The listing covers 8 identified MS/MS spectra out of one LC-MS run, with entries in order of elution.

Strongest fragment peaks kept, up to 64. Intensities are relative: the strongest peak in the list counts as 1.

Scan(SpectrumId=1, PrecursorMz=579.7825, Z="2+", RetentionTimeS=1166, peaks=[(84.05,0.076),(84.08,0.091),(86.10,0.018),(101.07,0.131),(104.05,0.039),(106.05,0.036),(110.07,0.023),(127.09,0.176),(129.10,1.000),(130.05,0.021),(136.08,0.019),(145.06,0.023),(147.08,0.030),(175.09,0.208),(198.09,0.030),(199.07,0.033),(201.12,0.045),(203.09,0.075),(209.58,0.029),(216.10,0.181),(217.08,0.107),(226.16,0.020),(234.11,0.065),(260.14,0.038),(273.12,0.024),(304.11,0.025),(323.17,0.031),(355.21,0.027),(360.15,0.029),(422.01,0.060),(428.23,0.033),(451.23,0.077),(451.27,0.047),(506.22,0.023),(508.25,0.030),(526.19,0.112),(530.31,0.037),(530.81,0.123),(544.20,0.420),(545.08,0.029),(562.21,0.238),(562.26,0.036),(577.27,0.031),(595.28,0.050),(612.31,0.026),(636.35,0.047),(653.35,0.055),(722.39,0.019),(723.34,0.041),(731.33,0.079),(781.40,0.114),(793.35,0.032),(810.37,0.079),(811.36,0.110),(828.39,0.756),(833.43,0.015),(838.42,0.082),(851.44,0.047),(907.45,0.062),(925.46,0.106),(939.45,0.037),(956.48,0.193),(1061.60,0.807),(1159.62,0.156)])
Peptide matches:
1) AMKPPGAQGSQS, near certain
Mods: none
Calculated mass: 1157.5499 Da
Taxon: Homo sapiens
Peak assignments: 84.05 -> imm Q-NH3; 84.08 -> imm K-NH3; 101.07 -> imm Q; 104.05 -> imm M; 106.05 -> y1+; 175.09 -> a2+; 203.09 -> b2+; 216.10 -> y2-H2O+; 217.08 -> y2-NH3+; 234.11 -> y2+; 273.12 -> QGS internal; 304.11 -> y3-NH3+; 323.17 -> PPGA internal; 360.15 -> y4-H2O+; 428.23 -> b4+; 451.23 -> PPGAQ internal; 506.22 -> y5+; 508.25 -> PPGAQG internal; 653.35 -> b7+; 731.33 -> y8+; 781.40 -> b8+; 810.37 -> y9-H2O+; 811.36 -> y9-NH3+; 828.39 -> y9+; 838.42 -> b9+; 907.45 -> b10-H2O+; 925.46 -> b10+; 939.45 -> y10-NH3+; 956.48 -> y10+

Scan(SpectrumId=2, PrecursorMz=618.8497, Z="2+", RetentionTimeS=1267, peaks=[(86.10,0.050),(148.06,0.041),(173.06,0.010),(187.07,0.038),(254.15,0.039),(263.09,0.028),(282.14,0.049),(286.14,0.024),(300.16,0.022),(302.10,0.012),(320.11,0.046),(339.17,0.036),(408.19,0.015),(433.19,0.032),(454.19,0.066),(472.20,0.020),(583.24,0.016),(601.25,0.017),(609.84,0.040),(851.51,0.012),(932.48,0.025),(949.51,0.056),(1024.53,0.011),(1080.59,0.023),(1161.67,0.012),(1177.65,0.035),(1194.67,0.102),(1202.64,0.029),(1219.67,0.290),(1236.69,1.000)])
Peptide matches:
1) RPRRPNGDIVG, very likely
Mods: none
Calculated mass: 1235.6847 Da
Taxon: Homo sapiens
Peak assignments: 86.10 -> imm L/I; 609.84 -> p-H2O++; 932.48 -> b8-NH3+; 949.51 -> b8+; 1080.59 -> y10+; 1161.67 -> b10+; 1236.69 -> p+

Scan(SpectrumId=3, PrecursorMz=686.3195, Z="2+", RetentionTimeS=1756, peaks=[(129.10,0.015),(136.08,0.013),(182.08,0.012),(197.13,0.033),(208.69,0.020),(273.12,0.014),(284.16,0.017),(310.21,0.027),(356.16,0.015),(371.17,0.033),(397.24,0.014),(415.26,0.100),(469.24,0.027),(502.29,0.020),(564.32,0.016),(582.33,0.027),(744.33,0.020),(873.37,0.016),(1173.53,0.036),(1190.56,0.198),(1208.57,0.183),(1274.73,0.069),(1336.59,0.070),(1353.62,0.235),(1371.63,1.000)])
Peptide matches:
1) QVRDEYRQDY, very likely
Mods: none
Calculated mass: 1370.6215 Da
Taxon: Homo sapiens
Peak assignments: 136.08 -> imm Y; 182.08 -> y1+; 744.33 -> y5+; 873.37 -> y6+; 1173.53 -> b9-NH3+; 1190.56 -> b9+; 1371.63 -> p+

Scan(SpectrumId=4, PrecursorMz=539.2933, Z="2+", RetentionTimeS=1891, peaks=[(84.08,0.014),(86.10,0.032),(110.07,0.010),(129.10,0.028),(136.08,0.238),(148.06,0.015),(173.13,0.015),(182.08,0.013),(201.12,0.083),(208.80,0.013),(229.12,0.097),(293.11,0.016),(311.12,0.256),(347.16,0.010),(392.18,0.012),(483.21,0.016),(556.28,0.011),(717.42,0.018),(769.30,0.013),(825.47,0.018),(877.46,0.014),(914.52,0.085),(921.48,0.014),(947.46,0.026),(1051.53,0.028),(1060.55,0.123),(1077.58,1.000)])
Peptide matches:
1) RAAEQLRAY, very likely
Mods: none
Calculated mass: 1076.5727 Da
Taxon: Homo sapiens
Peak assignments: 86.10 -> imm L/I; 136.08 -> imm Y; 182.08 -> y1+; 556.28 -> b5+; 825.47 -> b7+; 921.48 -> y8+; 1077.58 -> p+

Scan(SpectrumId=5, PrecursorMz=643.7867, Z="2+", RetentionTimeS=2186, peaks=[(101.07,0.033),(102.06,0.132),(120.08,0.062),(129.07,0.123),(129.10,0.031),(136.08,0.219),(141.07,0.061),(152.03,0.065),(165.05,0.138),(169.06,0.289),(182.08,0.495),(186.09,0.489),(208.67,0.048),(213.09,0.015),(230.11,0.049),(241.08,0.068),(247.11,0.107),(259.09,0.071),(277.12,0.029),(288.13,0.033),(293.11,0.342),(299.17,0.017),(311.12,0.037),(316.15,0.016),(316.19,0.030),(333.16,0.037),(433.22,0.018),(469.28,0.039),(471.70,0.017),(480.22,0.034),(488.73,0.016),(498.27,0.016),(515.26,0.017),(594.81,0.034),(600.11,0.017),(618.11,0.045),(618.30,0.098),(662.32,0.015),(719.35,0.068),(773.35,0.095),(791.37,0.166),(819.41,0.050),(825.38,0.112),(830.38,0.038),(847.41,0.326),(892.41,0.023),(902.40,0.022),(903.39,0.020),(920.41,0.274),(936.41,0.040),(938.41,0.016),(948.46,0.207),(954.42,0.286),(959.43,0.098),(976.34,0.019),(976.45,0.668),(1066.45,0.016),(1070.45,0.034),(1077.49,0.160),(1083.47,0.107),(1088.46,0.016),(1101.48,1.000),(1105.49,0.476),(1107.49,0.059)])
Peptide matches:
1) GQFERTQEEY, near certain
Mods: none
Calculated mass: 1285.5575 Da
Taxon: Homo sapiens
Peak assignments: 101.07 -> imm Q; 102.06 -> imm E; 120.08 -> imm F; 136.08 -> imm Y; 169.06 -> b2-NH3+; 182.08 -> y1+; 186.09 -> b2+; 230.11 -> TQ internal; 241.08 -> EE-H2O internal; 259.09 -> EE internal; 277.12 -> FE internal; 293.11 -> y2-H2O+; 311.12 -> y2+; 333.16 -> b3+; 433.22 -> FER internal; 480.22 -> b8-NH3++; 488.73 -> b8++; 515.26 -> ERTQ internal; 618.30 -> b5+; 719.35 -> b6+; 819.41 -> a7+; 825.38 -> y6+; 830.38 -> b7-NH3+; 847.41 -> b7+; 936.41 -> y7-H2O+; 948.46 -> a8+; 954.42 -> y7+; 959.43 -> b8-NH3+; 976.45 -> b8+; 1077.49 -> a9+; 1083.47 -> y8-H2O+; 1088.46 -> b9-NH3+; 1101.48 -> y8+; 1105.49 -> b9+

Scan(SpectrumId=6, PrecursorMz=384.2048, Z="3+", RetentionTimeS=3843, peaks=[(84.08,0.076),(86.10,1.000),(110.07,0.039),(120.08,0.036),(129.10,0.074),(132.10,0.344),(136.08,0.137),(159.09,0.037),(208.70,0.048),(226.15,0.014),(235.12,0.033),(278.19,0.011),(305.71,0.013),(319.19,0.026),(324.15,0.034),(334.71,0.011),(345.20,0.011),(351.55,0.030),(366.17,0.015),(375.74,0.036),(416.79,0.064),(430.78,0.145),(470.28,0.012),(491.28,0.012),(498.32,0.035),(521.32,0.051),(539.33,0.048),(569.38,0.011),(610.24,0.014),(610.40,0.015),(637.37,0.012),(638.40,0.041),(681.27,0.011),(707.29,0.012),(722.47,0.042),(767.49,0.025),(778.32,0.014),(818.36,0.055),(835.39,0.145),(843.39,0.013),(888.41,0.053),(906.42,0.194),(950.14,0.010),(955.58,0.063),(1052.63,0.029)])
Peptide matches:
1) KPHWNDGAIL, very likely
Mods: none
Calculated mass: 1149.5931 Da
Peak assignments: 84.08 -> imm K-NH3; 86.10 -> imm L/I; 110.07 -> imm H; 132.10 -> y1+; 159.09 -> imm W; 226.15 -> b2+; 235.12 -> PH internal; 324.15 -> HW internal; 345.20 -> b3-H2O+; 707.29 -> PHWNDG internal; 818.36 -> b7-NH3+; 835.39 -> b7+; 888.41 -> b8-H2O+; 906.42 -> b8+

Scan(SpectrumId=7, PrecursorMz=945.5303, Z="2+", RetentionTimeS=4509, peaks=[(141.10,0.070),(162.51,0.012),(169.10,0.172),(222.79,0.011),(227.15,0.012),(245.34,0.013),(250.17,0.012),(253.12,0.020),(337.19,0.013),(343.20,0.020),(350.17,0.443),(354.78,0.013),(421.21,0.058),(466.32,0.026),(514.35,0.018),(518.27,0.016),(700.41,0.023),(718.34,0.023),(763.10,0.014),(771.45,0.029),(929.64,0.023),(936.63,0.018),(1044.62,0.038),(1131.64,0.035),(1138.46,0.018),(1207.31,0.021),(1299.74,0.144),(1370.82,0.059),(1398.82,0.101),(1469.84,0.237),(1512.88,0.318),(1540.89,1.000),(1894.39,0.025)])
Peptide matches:
1) VRPLPPAAIESPAVAAPAY, very likely
Mods: none
Calculated mass: 1889.0411 Da
Taxon: Homo sapiens
Peak assignments: 141.10 -> PA-CO internal; 169.10 -> PA internal; 253.12 -> y2+; 337.19 -> PPAA internal; 350.17 -> y3+; 421.21 -> y4+; 466.32 -> b4+; 1044.62 -> b10+; 1131.64 -> b11+; 1299.74 -> b13+; 1370.82 -> a14+; 1398.82 -> b14+; 1469.84 -> b15+; 1512.88 -> a16+; 1540.89 -> b16+

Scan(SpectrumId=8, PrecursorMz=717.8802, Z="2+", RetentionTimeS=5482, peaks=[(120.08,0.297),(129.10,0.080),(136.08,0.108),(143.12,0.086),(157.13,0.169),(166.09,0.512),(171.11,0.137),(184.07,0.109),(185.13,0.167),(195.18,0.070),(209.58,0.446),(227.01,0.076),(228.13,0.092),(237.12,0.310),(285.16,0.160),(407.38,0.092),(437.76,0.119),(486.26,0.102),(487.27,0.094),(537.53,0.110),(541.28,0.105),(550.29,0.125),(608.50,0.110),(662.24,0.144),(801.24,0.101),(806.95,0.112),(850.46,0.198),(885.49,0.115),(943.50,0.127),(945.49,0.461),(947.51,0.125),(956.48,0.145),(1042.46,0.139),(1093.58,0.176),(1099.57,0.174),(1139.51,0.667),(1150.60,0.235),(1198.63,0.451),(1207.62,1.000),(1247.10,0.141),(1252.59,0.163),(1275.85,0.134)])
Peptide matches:
1) GGLGGGSVRFGPGVAF, near certain
Mods: none
Calculated mass: 1433.7415 Da
Taxon: Homo sapiens
Peak assignments: 120.08 -> imm F; 143.12 -> GL-CO internal; 166.09 -> y1+; 171.11 -> GL internal; 228.13 -> b3+; 237.12 -> y2+; 285.16 -> b4+; 541.28 -> b13-H2O++; 550.29 -> b13++; 850.46 -> y8+; 945.49 -> b11+; 1093.58 -> y11+; 1099.57 -> b13+; 1150.60 -> y12+; 1198.63 -> b14+; 1207.62 -> y13+

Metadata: This one is from Homo sapiens. Conditions of this sample: material: ovarian tumor tissue; clinical group: high-grade serous ovarian carcinoma; extract: MHC class I immunoprecipitated peptides (W6/32). The spectra come from peptides that were not subjected to protease digestion. Measured on Q Exactive HF.